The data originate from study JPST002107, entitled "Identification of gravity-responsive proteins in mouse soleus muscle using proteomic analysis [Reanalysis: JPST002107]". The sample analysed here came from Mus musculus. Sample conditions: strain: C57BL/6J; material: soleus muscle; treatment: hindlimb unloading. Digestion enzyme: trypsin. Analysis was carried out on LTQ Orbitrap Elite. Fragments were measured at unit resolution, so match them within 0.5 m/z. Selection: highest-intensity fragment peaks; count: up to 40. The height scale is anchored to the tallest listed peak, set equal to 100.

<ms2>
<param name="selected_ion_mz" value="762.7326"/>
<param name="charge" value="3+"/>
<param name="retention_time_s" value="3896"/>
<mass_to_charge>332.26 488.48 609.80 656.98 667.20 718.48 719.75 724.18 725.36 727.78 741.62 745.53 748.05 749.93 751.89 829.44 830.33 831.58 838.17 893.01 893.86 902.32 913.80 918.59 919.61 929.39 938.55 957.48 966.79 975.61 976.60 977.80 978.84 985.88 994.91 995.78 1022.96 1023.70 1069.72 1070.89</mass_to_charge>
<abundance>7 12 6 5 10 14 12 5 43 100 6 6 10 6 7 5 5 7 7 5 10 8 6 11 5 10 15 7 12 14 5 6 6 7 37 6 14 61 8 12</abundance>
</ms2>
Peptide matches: no confident match
Observed mass: 2285.176 Da